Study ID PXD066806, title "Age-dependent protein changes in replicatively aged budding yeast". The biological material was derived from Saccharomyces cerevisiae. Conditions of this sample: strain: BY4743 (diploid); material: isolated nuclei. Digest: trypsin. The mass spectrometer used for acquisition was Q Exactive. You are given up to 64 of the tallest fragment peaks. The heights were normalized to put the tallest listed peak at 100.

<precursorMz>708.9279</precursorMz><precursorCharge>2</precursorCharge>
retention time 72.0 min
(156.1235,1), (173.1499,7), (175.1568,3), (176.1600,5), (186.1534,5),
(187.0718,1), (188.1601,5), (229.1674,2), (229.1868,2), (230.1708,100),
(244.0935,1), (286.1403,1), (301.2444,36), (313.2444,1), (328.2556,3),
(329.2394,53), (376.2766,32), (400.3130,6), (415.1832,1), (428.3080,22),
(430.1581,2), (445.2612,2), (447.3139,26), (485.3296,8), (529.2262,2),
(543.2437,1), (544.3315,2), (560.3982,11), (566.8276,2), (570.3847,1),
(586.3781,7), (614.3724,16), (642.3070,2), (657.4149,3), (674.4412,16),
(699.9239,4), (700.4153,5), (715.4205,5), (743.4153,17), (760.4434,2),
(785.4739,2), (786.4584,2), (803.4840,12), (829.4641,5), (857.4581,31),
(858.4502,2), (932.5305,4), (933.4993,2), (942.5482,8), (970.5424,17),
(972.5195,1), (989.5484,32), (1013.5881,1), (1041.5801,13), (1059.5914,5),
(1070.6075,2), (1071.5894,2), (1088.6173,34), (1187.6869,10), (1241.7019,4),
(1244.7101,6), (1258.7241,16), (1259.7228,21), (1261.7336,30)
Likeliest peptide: (+229.16)-VVGEENLAK(+229.16), probability 99%
Share of listed intensity explained: 79% | Backbone bonds with an ion: 8 of 8 | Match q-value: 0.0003 | Observed mass: 1415.841 Da | Order not fixed by the main ion series: none
Interpreted peaks: 187.07 (internal-GE), 230.17 (tag ion), 244.09 (internal-EN), 286.14 (internal-VGE), 301.24 (a1), 329.24 (b1), 376.28 (y1), 400.31 (a2), 415.18 (internal-VGEE), 428.31 (b2), 430.16 (internal-GEEN), 447.31 (y2), 485.33 (b3), 560.40 (y3), 586.38 (a4), 614.37 (b4), 657.41 (y4-17), 674.44 (y4), 699.92 (precursor-18(2+)), 700.42 (precursor-17(2+)), 715.42 (a5), 743.42 (b5), 785.47 (y5-18), 786.46 (y5-17), 803.48 (y5), 829.46 (a6), 857.46 (b6), 932.53 (y6), 942.55 (a7), 970.54 (b7), 972.52 (y7-17), 989.55 (y7), 1013.59 (a8), 1041.58 (b8), 1070.61 (y8-18), 1071.59 (y8-17), 1088.62 (y8)